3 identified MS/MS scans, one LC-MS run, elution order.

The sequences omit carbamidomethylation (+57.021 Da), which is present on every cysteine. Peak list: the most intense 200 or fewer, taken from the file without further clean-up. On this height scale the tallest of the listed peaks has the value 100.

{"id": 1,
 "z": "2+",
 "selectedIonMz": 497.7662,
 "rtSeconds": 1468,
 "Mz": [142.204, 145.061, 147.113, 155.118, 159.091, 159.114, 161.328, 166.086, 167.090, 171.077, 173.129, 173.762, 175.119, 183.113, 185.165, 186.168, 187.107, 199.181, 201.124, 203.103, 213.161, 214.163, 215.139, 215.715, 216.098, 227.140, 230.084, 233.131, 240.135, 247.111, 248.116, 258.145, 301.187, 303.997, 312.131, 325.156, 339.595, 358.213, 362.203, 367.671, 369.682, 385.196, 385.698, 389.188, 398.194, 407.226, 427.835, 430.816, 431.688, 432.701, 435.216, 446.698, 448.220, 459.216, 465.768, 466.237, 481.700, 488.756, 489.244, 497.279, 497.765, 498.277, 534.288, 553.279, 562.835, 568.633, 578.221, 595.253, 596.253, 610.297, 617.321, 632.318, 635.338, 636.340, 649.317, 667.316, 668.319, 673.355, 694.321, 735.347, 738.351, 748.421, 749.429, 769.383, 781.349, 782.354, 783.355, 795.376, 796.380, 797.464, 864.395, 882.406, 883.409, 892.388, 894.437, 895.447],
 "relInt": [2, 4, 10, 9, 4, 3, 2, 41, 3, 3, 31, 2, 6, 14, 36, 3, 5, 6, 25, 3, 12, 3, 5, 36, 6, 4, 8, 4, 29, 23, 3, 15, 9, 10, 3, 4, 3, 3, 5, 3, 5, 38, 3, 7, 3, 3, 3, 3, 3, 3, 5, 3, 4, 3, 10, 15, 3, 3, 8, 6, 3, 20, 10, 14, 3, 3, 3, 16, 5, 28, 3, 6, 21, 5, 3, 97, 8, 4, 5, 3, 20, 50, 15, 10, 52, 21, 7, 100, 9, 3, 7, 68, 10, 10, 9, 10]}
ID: VM[+15.9949]LTTAGGTK (90%)
Residues whose order the peaks leave open: T5-A6, G7-T9
Peak assignments:
y1 147.113
b2-CH4SO 183.113
b2 247.111
b2 isotope 248.116
y4 362.203
precursor-CH4SO++ 465.768
precursor-H2O++ 488.756
precursor++ 497.765
y6 534.288
y7-H2O 617.321
y7 635.338
y7 isotope 636.340
y8 748.421
y8 isotope 749.429
y9 895.447
Likely co-fragmented peptide: LSGAGGSGSFR/2 at m/z 498.25, with y1 175.119, b2 201.124, b3 258.145, y6 610.297, y7 667.316, y8 738.351, y9 795.376, y10 882.406

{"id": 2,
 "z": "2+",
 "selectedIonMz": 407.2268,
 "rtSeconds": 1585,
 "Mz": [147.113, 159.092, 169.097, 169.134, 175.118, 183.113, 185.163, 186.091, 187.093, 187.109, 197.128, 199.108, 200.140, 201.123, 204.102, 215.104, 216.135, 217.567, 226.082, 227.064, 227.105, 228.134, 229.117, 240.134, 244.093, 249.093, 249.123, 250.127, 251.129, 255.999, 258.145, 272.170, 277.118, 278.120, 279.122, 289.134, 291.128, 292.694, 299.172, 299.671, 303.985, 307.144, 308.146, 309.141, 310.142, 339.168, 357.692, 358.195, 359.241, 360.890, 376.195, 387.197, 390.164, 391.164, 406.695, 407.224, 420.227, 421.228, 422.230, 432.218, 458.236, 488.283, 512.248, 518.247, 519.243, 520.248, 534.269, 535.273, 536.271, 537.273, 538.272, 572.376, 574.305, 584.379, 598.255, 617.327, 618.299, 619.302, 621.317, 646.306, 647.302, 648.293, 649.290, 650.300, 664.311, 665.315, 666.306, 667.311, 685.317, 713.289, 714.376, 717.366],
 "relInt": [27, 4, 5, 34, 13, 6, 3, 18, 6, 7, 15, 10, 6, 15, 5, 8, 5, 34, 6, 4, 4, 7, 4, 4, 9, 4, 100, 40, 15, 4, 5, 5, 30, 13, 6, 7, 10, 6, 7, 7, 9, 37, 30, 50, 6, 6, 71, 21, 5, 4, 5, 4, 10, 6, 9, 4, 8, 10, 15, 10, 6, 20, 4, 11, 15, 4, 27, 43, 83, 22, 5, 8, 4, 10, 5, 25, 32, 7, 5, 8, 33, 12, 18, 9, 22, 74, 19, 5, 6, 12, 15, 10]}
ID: VPEEALR (95%)
Residues whose order the peaks leave open: A5-L6
Peak assignments:
a2 169.134
y1 175.118
b2 197.128
y6++ 357.692
y6++ isotope 358.195
y3 359.241
precursor++ 407.224
y4 488.283
y5 617.327
b6-H2O 621.317
y6 714.376

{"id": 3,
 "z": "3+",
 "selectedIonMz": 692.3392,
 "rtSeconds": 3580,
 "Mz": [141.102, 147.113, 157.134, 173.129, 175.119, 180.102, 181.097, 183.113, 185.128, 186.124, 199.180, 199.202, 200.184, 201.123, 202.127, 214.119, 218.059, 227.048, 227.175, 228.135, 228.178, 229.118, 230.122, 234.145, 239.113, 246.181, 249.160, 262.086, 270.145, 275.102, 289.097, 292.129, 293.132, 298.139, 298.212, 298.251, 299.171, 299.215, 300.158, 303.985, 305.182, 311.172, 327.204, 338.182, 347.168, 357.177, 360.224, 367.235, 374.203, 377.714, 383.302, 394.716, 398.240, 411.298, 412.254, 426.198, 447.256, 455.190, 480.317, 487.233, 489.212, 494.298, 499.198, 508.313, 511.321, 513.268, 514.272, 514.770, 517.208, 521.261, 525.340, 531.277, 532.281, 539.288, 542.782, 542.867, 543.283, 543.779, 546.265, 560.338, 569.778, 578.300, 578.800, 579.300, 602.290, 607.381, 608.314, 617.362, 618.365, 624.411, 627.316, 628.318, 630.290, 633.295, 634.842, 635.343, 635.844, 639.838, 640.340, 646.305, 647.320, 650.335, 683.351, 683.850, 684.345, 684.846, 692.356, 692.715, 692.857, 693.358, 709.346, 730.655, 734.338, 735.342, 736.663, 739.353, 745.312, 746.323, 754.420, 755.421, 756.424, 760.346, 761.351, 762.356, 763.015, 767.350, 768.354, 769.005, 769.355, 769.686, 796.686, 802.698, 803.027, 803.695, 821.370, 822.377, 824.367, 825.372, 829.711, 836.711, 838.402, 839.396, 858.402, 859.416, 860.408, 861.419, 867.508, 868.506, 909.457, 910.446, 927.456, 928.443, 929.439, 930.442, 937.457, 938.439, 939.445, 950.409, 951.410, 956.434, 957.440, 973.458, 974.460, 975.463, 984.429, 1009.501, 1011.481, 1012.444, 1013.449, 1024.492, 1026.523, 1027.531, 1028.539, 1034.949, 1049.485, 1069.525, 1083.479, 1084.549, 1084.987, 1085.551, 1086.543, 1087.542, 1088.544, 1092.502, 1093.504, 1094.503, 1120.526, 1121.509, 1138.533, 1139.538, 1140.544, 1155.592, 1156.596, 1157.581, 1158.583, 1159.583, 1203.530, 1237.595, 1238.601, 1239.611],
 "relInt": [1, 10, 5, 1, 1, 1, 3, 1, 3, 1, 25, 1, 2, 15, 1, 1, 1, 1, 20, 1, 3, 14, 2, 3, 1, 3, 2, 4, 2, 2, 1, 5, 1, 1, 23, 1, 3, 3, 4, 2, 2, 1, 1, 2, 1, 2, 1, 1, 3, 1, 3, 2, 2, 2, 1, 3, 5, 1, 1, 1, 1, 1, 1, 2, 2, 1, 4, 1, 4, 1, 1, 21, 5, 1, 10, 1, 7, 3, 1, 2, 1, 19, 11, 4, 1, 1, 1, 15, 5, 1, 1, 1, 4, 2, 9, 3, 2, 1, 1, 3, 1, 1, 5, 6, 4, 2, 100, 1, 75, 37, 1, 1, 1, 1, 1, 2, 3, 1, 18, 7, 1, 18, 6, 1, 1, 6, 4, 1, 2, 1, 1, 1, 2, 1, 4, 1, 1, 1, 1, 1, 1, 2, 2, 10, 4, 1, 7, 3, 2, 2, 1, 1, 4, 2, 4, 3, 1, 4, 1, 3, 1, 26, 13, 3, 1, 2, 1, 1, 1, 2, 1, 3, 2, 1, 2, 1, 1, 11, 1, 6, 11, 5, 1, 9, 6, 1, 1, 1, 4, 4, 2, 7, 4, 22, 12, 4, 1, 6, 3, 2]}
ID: AEGAALTNAAGVVESTSQAGDR (90%)
Residues whose order the peaks leave open: A1-G3, T7-G11, Q18-A19, G20-D21
Peak assignments:
y1 175.119
y3 347.168
b6 513.268
y5 546.265
y13-NH3++ 630.290
y6 633.295
y7 734.338
y7 isotope 735.342
y8 821.370
y8 isotope 822.377
y17++ 838.402
y19++ 909.457
b11 927.456
y20-NH3++ 929.439
y9 950.409
y9 isotope 951.410
b12-NH3 1009.501
b12 1026.523
y10 1049.485
b14-NH3 1237.595
b14-NH3 isotope 1238.601
b14-NH3 2nd isotope 1239.611
Likely co-fragmented peptide: LIAINVNDPEASK/2 at m/z 692.38, with y1 147.113, b2 227.175, y2 234.145, b3 298.212, y3 305.182, b4 411.298, b5 525.340, y5 531.277, b6 624.411, y6 646.305, y7 760.346, y8 859.416, y9 973.458, y10 1086.543, y11 1157.581

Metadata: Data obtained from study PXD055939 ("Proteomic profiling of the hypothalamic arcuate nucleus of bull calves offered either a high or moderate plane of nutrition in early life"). Origin (species): Bos taurus. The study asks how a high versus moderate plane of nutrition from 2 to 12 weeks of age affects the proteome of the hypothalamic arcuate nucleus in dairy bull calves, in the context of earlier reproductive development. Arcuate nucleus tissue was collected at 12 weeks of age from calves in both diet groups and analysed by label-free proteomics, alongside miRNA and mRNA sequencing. The proteins underwent trypsin digestion. Mass spectrometer Q Exactive HF, fragmentation HCD.